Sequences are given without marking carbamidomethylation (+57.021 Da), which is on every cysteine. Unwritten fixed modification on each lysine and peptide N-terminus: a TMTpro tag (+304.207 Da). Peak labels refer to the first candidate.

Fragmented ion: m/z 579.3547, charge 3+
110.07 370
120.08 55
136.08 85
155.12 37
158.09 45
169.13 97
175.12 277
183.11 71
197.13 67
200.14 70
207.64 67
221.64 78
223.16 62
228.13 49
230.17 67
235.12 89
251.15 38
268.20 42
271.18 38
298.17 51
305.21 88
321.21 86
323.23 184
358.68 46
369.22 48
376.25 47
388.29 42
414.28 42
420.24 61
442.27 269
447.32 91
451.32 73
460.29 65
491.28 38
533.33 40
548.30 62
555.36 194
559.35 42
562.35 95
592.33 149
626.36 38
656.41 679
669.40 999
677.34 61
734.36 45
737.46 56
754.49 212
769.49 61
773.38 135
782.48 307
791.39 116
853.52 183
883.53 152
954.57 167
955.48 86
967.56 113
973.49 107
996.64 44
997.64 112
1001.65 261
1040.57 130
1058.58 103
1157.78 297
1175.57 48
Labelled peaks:
110.07 immonium H
158.09 y1-NH3
169.13 internal PV-CO
175.12 y1
197.13 internal PV
200.14 internal LN-CO
221.64 b1++
228.13 internal LN
271.18 y2-NH3
298.17 internal PVT
305.21 whole tag
369.22 internal PVTA
414.28 a1
442.27 b1
460.29 y4
555.36 b2
559.35 y5
656.41 y6
669.40 b3
754.49 a4
769.49 y7
782.48 b4
853.52 b5
883.53 y8
954.57 y9
967.56 b6
Proposed peptide: HLNIANIPVTAIR
Estimated probability: 99%
Calculated mass: 1735.0429 Da
Explained intensity: 59%
Backbone bonds with an ion: 10 of 12
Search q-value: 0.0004
Protein match: L-amino-acid oxidase (DMGDH, A0A9F5N428)
Protein's organism: Python bivittatus
Observed mass: 1735.042 Da

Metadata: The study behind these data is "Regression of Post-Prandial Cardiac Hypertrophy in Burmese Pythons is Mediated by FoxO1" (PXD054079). The sample was sourced from Python bivittatus. Conditions of this sample: material: heart ventricle tissue; mixed: pooled feeding timepoints (TMT multiplex). Digestion: trypsin. Data acquired on Q Exactive HF-X. Fragment m/z values are singly charged equivalents where a charge could be assigned, and as recorded otherwise.